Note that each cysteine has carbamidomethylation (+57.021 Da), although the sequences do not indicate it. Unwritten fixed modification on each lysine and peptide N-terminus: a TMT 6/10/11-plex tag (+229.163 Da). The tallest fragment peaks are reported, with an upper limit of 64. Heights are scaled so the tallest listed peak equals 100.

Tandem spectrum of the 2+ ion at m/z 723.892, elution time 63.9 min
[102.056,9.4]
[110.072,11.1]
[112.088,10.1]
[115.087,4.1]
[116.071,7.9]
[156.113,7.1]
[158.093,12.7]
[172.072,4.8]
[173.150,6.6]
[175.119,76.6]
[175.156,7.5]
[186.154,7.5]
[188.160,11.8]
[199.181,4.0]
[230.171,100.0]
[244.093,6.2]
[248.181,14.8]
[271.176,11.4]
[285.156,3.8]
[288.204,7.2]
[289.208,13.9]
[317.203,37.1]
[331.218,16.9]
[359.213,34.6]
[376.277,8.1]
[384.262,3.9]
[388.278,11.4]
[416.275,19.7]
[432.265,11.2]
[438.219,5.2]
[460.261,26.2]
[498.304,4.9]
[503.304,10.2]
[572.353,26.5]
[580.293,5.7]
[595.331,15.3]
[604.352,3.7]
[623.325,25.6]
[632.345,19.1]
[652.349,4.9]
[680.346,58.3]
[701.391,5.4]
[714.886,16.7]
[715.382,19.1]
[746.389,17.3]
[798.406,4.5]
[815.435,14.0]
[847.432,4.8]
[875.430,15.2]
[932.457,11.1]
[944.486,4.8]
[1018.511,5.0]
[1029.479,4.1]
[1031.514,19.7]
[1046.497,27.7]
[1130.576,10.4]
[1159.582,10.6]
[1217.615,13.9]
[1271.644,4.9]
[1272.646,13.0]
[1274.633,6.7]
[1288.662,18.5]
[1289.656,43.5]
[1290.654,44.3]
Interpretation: SVSENEGNLLR
Est. probability: 0.99
Chemical formula: C57[13C]4H104N17[15N]O22; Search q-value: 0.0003; Protein: Complement component C7 (C7, Q29RQ1); Residues: 362-372; Measured neutral mass: 1445.769 Da; Order not fixed by the main ion series: none
Assigned peaks: imm(E) at 102.056, imm(R-NH3) at 112.088, y1-NH3+ at 158.093, int(GN) at 172.072, y1+ at 175.119, cleaved tag at 230.171, int(EN) at 244.093, y2-NH3+ at 271.176, int(GNL) at 285.156, y2+ at 288.204, a1+ at 289.208, b1+ at 317.203, y3-NH3+ at 384.262, a2+ at 388.278, b2+ at 416.275, y4-NH3+ at 498.304, b3+ at 503.304, y5+ at 572.353, a4+ at 604.352, b4+ at 632.345, y6+ at 701.391, prec-H2O++ at 714.886, prec-NH3++ at 715.382, b5+ at 746.389, y7-NH3+ at 798.406, y7+ at 815.435, a6+ at 847.432, b6+ at 875.430, b7+ at 932.457, y8+ at 944.486, b8-NH3+ at 1029.479, y9+ at 1031.514, b8+ at 1046.497, y10+ at 1130.576, b9+ at 1159.582

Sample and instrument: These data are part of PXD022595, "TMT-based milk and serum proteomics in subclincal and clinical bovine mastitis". In terms of species, the sample is from Bos taurus. Proteins were cut into peptides with trypsin. Data were collected on Q Exactive.